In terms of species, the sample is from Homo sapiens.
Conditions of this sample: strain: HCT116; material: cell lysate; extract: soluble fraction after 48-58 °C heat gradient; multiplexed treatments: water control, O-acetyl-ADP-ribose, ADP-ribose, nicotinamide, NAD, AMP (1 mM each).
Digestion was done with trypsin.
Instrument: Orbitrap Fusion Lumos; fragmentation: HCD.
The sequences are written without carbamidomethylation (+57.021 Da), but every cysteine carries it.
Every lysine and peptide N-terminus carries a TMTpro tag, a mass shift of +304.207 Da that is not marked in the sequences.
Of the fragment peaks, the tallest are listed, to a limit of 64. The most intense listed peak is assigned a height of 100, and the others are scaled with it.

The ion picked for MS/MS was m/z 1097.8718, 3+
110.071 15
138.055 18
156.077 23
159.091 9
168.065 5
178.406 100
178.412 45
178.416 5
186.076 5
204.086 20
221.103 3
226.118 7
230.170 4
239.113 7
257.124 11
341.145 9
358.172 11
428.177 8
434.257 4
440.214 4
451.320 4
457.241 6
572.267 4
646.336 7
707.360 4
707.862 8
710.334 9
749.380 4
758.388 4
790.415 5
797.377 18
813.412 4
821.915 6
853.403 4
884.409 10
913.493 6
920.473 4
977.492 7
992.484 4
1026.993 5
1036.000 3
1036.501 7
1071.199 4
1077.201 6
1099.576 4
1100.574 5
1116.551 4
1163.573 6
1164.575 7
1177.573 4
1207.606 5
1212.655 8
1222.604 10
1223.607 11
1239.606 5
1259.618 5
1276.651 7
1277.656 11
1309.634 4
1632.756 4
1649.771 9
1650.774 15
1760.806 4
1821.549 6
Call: EM[Oxidation]EPLGWIHTQPNESPQLSPQDVTTH
Posterior probability: 0.99
Also possible: none
Chemical formula: C137[13C]7H220N36[15N]2O48S
Monoisotopic mass: 3290.5838 Da
Precursor mass error: +3.0 ppm
Share of listed intensity explained: 49%
Cleavages seen: 17 of 25
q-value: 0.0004
Source protein: Pre-mRNA-processing-splicing factor 8 (PRPF8, Q6P2Q9)
Protein positions: 2171-2196
Species: Homo sapiens
Termini: one end was not made by the enzyme
Residues the ladder does not order: M2-E3, P4-L5, T10-Q11, P12-E14, P16-L18, P20-Q21
Peak labels:
110.071 15 imm. H
138.055 18 ?
156.077 23 y1
159.091 9 imm. W
168.065 5 ?
178.406 100 ?
178.412 45 ?
178.416 5 ?
186.076 5 ?
204.086 20 ?
221.103 3 ?
226.118 7 ?
230.170 4 ?
239.113 7 y2-H2O
257.124 11 y2
341.145 9 internal PNE
358.172 11 y3
428.177 8 internal PNES
434.257 4 b1
440.214 4 internal PQDV
451.320 4 ?
457.241 6 y4
572.267 4 y5
646.336 7 b3-CH4SO
707.360 4 b9++
707.862 8 ?
710.334 9 b3
749.380 4 ?
758.388 4 ?
790.415 5 ?
797.377 18 y7
813.412 4 ?
821.915 6 b11++
853.403 4 ?
884.409 10 y8
913.493 6 b6-CH4SO
920.473 4 b5
977.492 7 b6
992.484 4 ?
1026.993 5 b15-NH3++
1036.000 3 ?
1036.501 7 ?
1071.199 4 ?
1077.201 6 ?
1099.576 4 b7-CH4SO
1100.574 5 b7-CH4SO iso1
1116.551 4 ?
1163.573 6 b7
1164.575 7 b7 iso1
1177.573 4 ?
1207.606 5 ?
1212.655 8 b8-CH4SO
1222.604 10 y11
1223.607 11 y11 iso1
1239.606 5 b19-NH3++
1259.618 5 ?
1276.651 7 b8
1277.656 11 ?
1309.634 4 y12
1632.756 4 y15-NH3
1649.771 9 y15
1650.774 15 y15 iso1
1760.806 4 y16-NH3
1821.549 6 ?